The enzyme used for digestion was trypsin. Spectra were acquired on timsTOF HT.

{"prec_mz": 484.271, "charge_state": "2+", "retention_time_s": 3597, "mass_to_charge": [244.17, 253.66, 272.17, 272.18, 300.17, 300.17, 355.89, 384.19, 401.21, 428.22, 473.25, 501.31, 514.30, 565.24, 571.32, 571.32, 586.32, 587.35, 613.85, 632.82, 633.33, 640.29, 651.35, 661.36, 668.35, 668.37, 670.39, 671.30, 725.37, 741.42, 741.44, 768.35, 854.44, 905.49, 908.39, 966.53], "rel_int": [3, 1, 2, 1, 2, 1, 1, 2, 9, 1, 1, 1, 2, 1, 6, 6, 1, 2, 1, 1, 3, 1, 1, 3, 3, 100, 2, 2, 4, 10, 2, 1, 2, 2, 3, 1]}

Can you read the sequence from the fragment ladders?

The precursor ion (m/z 484.271, charge 2+) has a neutral mass of 966.527 Da.

y ladder from the C-terminus, baseline water + proton = 19.018:
y? 401.21: +382.19 = a gap of unknown composition
y? 514.30: +113.09 = L/I
y? 571.32: +57.02 = G
y? 668.37: +97.05 = P
y? 854.44: +186.07 = W
Intact peptide (MH+) less the final y ion: 113.09 = L/I

These singly charged ions give only part of the sequence: LWPGL[382.19 Da]. L = Leu or Ile.

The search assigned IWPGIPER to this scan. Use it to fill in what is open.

PER weighs 382.196, for the gap of 382.19.
Calculated mass 966.529 Da; observed 966.527 Da.

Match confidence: 99%
Fragment ions: 401.21 = y3 +PER | 514.30 = y4 +I | 571.32 = y5 +G | 668.37 = y6 +P | 854.44 = y7 +W | 300.17 = b2 +IW | 384.19 = y3-NH3 | 651.35 = y6-NH3 | 272.17 = a2